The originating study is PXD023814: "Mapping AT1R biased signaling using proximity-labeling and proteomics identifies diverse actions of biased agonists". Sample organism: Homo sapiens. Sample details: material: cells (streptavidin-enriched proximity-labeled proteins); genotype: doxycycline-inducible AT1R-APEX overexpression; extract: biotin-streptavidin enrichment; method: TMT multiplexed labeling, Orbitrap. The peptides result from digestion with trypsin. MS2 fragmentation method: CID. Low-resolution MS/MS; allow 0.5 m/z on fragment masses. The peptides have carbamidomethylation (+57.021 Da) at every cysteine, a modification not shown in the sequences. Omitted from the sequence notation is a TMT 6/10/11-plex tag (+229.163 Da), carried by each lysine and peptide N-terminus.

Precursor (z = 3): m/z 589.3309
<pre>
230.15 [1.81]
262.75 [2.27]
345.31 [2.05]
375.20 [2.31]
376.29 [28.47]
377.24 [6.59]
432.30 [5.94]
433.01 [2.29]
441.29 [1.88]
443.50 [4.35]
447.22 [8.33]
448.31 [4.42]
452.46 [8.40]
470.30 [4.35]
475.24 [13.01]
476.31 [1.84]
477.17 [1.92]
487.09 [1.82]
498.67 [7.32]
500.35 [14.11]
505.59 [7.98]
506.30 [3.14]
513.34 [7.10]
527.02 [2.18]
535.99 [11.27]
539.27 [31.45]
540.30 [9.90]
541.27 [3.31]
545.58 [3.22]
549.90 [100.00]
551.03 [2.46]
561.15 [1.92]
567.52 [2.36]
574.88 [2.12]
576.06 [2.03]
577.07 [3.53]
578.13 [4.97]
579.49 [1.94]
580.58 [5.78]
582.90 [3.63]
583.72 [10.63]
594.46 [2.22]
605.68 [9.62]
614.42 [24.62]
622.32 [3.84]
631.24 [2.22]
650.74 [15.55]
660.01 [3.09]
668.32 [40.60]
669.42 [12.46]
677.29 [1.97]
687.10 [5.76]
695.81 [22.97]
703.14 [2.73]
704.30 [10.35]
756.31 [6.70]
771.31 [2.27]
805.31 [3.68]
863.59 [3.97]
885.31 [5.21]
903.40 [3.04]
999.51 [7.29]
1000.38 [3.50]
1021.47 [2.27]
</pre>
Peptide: AIVAGDQ[Deamidated]NVEYK
Chance of being right: 95%
Also possible: none found
Mods: deamidation on Q7
Error: +2.6 ppm
Backbone bonds with an ion: 6 of 11
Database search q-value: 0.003
Protein match: Four and a half LIM domains protein 1 (FHL1, Q13642)
Position in protein: 107-118
Precursor neutral mass: 1764.971 Da
Order not fixed by the main ion series: A1-V3, A4-D6, Q7-N8
Labelled peaks: 376.29 (y1), 377.24 (y1 isotope), 500.35 (b8^2), 513.34 (b3), 539.27 (y2), 540.30 (y2 isotope), 549.90 (b9^2), 614.42 (b10^2), 668.32 (y3), 669.42 (y3 isotope), 695.81 (b11^2), 756.31 (b6), 999.51 (b8), 1000.38 (b8 isotope)